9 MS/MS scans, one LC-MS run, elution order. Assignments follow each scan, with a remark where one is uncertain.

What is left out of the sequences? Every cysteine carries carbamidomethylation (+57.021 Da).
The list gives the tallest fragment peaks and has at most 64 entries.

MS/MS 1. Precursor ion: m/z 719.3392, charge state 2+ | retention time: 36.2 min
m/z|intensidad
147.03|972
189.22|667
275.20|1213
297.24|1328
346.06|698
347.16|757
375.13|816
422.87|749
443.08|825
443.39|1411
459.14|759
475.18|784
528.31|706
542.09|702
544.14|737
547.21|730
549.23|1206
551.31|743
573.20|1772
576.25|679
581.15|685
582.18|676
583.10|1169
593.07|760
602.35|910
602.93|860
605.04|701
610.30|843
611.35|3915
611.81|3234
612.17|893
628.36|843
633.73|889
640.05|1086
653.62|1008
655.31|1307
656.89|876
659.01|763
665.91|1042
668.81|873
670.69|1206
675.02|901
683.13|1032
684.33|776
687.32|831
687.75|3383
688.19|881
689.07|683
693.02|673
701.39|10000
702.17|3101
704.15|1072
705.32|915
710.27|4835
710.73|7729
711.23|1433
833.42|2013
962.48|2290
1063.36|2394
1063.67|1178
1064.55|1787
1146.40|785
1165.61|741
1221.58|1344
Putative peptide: TN(deam)GTTEEQTEAKK (98%)
From protein: Cell growth-regulating nucleolar protein (Lyar, Q08288)
Neutral mass: 1436.664 Da
Order not fixed by the main ion series: G3-T4, E7-Q8, E10-A11
Peaks accounted for:
y1	147.03
y2	275.20
y4	475.18
y5	576.25
y7	833.42
y8	962.48
y11	1221.58
y11^2	611.35
y12^2	668.81
b4	375.13
y6-NH3	687.32
b5-NH3	459.14
b11-NH3	1146.40
a2	189.22
a4	347.16
prec-H2O^2	710.73

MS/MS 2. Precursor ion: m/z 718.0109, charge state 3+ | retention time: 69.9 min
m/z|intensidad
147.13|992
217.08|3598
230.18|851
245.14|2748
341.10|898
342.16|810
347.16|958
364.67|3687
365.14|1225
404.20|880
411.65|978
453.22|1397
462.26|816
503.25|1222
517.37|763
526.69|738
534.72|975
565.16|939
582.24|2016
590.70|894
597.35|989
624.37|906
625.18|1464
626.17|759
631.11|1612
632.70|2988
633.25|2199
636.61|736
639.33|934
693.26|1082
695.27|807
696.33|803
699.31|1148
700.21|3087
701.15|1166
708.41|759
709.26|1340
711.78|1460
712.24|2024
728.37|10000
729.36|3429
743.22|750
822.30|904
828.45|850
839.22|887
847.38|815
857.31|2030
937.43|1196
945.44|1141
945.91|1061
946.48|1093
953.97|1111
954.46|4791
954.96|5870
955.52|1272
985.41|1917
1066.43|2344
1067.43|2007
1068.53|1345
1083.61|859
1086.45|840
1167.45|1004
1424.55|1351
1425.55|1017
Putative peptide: DEPVRPDQETQQ(deam)PQVQEK (80%); DEPVRPDQETQ(deam)QPQVQEK (10%); DEPVRPDQETQQPQ(deam)VQEK (5%)
Localization is not certain.
Neutral mass: 2151.011 Da
Peaks accounted for (top candidate):
y1	147.13
y3	404.20
y4	503.25
y6	728.37
y6^2	364.67
y7	857.31
y8	985.41
y9	1086.45
y16^2	954.96
y16^3	636.61
b2	245.14
b5	597.35
b8	937.43
b9	1066.43
b10	1167.45
b12	1424.55
y9-H2O^2	534.72
y14-H2O^2	847.38
y16-H2O^2	945.44
b11-H2O^2	639.33
a2	217.08
prec-H2O^3	712.24
y6 isotope	729.36
b9 isotope	1067.43
b12 isotope	1425.55

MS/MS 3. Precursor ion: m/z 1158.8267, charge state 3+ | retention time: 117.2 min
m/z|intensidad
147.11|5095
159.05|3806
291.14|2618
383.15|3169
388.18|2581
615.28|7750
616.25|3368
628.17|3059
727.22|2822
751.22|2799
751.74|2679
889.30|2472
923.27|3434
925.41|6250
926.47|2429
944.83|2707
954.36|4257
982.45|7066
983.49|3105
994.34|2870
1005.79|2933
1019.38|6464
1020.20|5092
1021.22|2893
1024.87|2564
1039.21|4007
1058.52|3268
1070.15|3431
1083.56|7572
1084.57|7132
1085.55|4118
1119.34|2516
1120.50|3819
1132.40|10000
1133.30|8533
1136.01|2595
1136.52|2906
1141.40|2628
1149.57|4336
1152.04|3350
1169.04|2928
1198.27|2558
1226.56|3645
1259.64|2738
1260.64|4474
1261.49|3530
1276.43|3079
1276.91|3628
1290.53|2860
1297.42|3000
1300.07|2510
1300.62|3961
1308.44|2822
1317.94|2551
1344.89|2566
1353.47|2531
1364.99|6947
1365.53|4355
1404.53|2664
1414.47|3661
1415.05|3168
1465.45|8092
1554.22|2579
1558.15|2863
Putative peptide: DGHPGPDDDLLGTGTAEEEGTTNDGVTAEEGTSAAS with an M+1 precursor (90%)
From protein: Phosphatidylserine synthase 2 (Ptdss2, Q9Z1X2)
Neutral mass: 3473.458 Da (M+1 peak)
Order not fixed by the main ion series: D1-L10, G12-T13, G14-E18, N23-D24, T27-A28, E29-S36
Peaks accounted for:
y8	751.22
y10	923.27
y14	1308.44
b10	1019.38
b11	1132.40
b13	1290.53
b18^2	889.30
b19^2	954.36
b20^2	982.45
b22^2	1083.56
b24^2	1198.27
b25^2	1226.56
b26^2	1276.43
b19-H2O^2	944.83
b27-H2O^2 or b27-NH3^2	1317.94
b28-H2O^2 or b28-NH3^2	1353.47
b10 isotope	1020.20
b11 isotope	1133.30

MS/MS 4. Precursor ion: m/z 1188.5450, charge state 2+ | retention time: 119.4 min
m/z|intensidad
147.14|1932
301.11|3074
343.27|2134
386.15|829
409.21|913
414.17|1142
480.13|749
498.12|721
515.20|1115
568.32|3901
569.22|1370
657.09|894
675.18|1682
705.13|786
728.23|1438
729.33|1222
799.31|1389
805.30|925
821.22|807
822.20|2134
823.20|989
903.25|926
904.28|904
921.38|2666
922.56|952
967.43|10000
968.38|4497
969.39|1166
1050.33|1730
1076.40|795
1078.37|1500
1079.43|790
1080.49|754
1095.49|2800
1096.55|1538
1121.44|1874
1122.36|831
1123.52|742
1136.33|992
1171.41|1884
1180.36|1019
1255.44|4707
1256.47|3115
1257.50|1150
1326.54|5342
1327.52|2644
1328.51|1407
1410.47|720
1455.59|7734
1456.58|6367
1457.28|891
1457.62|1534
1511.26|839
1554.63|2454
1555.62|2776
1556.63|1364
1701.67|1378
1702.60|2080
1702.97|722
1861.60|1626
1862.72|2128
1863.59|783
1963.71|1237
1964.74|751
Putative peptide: N(deam)GQITCFVEACQPAACPQPVK (90%)
From protein: Peroxidasin homolog (Pxdn, Q3UQ28)
Neutral mass: 2375.075 Da
Order not fixed by the main ion series: N1-Q3, P13-A14, A15-C16, P17-Q18, P19-V20
Peaks accounted for:
y1	147.14
y3	343.27
y5	568.32
y7	799.31
y9	967.43
y10	1095.49
y11	1255.44
y12	1326.54
y13	1455.59
y14	1554.63
y15	1701.67
b3	301.11
b4	414.17
b5	515.20
b6	675.18
b7	822.20
b8	921.38
b9	1050.33
b10	1121.44
y10-NH3	1078.37
b5-NH3	498.12
b6-H2O	657.09
b7-NH3	805.30
b8-H2O	903.25
a4	386.15
y6 or y13^2	728.23
y5 isotope	569.22
b7 isotope	823.20
b8 isotope	922.56
y9 isotope	968.38
y10-NH3 isotope	1079.43
y10 isotope	1096.55
b10 isotope	1122.36
y11 isotope	1256.47
y12 isotope	1327.52
y13 isotope	1456.58
y14 isotope	1555.62

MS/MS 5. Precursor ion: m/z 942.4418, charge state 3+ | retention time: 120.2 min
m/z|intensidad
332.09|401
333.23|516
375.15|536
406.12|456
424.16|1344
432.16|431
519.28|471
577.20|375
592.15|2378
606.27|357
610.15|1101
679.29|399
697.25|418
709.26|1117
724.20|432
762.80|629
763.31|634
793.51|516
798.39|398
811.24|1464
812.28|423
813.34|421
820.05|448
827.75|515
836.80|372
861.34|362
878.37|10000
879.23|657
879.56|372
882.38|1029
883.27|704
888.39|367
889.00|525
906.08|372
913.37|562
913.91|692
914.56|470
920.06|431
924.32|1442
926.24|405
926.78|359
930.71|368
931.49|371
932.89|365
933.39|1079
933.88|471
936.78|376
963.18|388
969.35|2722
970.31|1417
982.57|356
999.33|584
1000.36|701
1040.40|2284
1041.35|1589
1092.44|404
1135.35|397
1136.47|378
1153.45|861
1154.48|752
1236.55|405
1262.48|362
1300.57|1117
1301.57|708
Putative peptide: WSPTGPATSN(deam)PNSNIM(ox)LASASFDSTVR (35%); WSPTGPATSNPN(deam)SNIM(ox)LASASFDSTVR (30%); WSPTGPATSNPNSN(deam)IM(ox)LASASFDSTVR (10%)
Localization is not certain.
Neutral mass: 2824.304 Da
Peaks accounted for (top candidate):
y3	375.15
y5	577.20
y6	724.20
y7	811.24
y7^2	406.12
y8	882.38
y9	969.35
y10	1040.40
y11	1153.45
y12	1300.57
y17^2	913.37
b7	697.25
b8	798.39
b10	1000.36
b15^2	763.31
b16^2	836.80
b7-H2O	679.29
y7 isotope	812.28
y8 isotope	883.27
y9 isotope	970.31
y10 isotope	1041.35
y11 isotope	1154.48
y12 isotope	1301.57

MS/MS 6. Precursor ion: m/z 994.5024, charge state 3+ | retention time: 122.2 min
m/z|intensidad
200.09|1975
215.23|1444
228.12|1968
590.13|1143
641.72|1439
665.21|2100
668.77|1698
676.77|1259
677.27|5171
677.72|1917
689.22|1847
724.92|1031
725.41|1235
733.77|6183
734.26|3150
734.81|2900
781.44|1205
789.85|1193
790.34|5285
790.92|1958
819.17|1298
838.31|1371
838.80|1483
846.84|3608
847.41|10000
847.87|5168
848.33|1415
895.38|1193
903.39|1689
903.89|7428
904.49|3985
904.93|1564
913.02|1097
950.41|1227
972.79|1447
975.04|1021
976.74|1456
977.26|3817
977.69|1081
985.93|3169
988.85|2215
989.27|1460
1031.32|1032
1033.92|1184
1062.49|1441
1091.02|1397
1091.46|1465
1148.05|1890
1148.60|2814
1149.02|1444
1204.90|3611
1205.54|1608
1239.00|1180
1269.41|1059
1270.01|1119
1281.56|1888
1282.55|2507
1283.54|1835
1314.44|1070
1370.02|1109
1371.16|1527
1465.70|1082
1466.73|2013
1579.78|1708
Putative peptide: unassigned
Neutral mass: 2980.485 Da

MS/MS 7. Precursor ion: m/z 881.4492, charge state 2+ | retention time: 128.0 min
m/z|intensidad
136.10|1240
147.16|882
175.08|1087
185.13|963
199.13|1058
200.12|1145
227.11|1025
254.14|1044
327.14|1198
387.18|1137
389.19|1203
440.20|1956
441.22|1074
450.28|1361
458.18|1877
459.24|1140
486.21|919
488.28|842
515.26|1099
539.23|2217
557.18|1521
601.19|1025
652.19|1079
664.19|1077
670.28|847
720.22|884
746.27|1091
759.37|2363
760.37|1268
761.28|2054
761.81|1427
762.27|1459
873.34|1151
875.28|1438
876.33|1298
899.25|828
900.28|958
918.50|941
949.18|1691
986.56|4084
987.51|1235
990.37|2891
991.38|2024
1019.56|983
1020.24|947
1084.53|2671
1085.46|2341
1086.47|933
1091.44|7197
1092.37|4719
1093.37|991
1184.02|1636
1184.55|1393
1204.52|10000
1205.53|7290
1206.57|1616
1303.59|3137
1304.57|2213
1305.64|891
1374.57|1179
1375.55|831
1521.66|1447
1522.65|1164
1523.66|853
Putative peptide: GTLDAVLTDEEEVTLR with an M+1 precursor (99%)
From protein: eEF1A lysine and N-terminal methyltransferase (Mettl13, Q91YR5)
Neutral mass: 1760.884 Da (M+1 peak)
Order not fixed by the main ion series: G1-D4, T14-L15
Peaks accounted for:
y1	175.08
y3	389.19
y4	488.28
y6	746.27
y7	875.28
y8	990.37
y9	1091.44
y10	1204.52
y11	1303.59
y12	1374.57
b4	387.18
b5	458.18
b6	557.18
b7	670.28
b3-H2O	254.14
b5-H2O	440.20
b6-H2O	539.23
y11^2 or b7-H2O	652.19
y8 isotope	991.38
y9 isotope	1092.37
y10 isotope	1205.53
y11 isotope	1304.57
y12 isotope	1375.55

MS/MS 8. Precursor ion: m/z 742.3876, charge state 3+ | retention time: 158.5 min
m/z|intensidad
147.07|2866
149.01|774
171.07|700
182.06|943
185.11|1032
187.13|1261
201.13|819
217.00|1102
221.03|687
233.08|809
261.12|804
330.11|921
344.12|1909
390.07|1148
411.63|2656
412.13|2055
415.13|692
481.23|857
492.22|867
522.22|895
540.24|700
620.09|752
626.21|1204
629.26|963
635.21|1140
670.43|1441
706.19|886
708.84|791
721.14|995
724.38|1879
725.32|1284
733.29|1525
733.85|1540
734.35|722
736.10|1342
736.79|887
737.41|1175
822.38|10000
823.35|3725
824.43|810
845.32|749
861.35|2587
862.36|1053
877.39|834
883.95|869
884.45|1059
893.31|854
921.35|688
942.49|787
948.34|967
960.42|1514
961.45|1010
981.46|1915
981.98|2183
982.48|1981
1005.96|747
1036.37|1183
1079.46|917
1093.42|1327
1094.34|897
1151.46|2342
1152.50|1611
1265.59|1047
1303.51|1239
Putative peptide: ISYQQ(deam)LGAVLDDVPVQGFFK (50%); ISYQ(deam)QLGAVLDDVPVQGFFK (10%)
Localization is not certain.
Neutral mass: 2224.141 Da
Peaks accounted for (top candidate):
y1	147.07
y3^2	221.03
y5	626.21
y6	725.32
y7	822.38
y7^2	411.63
y8	921.35
y9	1036.37
y10	1151.46
b2	201.13
b4	492.22
y13-H2O^2	708.84
y14-H2O^2	737.41
b8-NH3	845.32
b17-H2O^2	883.95
y4-NH3 or b9^2	481.23
y7 isotope	823.35
y10 isotope	1152.50

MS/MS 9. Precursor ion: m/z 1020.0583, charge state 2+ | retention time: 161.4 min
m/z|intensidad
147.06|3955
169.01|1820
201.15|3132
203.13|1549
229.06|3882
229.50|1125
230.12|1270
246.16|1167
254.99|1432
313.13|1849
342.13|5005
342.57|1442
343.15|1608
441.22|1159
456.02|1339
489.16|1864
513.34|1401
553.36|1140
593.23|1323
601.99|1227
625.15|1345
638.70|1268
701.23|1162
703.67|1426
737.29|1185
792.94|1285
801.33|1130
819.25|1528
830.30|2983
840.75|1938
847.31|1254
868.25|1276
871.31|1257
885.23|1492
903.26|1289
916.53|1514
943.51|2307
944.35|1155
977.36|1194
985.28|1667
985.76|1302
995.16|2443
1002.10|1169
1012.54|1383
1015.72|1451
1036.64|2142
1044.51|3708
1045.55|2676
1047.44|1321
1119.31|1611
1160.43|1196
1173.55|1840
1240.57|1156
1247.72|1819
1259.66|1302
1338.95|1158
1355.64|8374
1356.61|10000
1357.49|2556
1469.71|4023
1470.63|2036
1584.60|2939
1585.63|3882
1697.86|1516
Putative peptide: VQ(deam)LLM(ox)TYEDSRLTILVK (98%)
From protein: Phosphatidylinositol 3-kinase C2 domain-containing subunit gamma (Pik3c2g, O70167)
Neutral mass: 2038.102 Da
Order not fixed by the main ion series: V1-Q2, T6-Y7, D9-L15
Peaks accounted for:
y1	147.06
y2	246.16
y9	1044.51
y10	1173.55
y13	1584.60
y13^2	792.94
y14	1697.86
b2	229.06
b3	342.13
b5	601.99
b8-H2O	977.36
a2	201.15
y9 isotope	1045.55

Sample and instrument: The sample is from Mus musculus. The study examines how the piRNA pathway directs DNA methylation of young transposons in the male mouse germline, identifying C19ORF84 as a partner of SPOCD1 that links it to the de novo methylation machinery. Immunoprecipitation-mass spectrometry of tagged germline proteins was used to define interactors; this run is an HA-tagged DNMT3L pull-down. Peptides were produced with trypsin as the protease. How were the spectra acquired? On Orbitrap Fusion Lumos, using HCD. Expect fragment mass errors of up to 0.5 m/z.